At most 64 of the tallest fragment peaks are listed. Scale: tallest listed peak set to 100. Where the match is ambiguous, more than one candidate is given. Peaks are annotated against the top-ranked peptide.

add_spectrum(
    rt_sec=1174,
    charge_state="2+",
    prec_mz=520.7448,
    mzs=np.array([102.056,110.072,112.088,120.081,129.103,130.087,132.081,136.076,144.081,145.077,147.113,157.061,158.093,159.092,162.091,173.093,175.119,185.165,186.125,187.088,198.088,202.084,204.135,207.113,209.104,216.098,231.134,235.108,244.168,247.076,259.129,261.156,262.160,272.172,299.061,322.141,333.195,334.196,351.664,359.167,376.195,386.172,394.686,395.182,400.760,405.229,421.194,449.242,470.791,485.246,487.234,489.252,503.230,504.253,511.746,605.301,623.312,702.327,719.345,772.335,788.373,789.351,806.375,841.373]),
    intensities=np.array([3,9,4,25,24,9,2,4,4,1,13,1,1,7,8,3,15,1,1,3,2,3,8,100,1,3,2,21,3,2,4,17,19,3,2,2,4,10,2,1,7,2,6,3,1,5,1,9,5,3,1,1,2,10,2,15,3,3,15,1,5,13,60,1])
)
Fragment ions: {"175.119": "y1 +R", "376.195": "y3 +NS", "504.253": "y4 +Q", "605.301": "y5 +T", "719.345": "y6 +N", "806.375": "y7 +S", "235.108": "b2 +SF", "322.141": "b3 +S", "158.093": "y1-NH3", "359.167": "y3-NH3", "351.664": "y6-NH3 2+", "788.373": "y7-H2O", "789.351": "y7-NH3", "394.686": "y7-H2O 2+", "395.182": "y7-NH3 2+", "207.113": "a2", "198.088": "internal NT-H2O", "202.084": "internal SN", "216.098": "internal NT", "112.088": "imm R-NH3", "120.081": "imm F"}
What it could be:
* SFSNTQNSR, near certain, 99%
Formula: C41H65N15O17 | Calculated monoisotopic mass: 1039.4683 Da | Share of listed intensity explained: 60% | Bonds covered: 6 of 8 | Source protein: Serine/threonine-protein kinase Nek3 (NEK3, P51956) | Organism: Homo sapiens | Observed mass: 1039.475 Da | Order not fixed by the main ion series: S1-F2, N7-S8

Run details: The material is from Homo sapiens. Experimental condition: material: cell line; strain: IGROV1CP. Digested with trypsin. Dissociation method: HCD.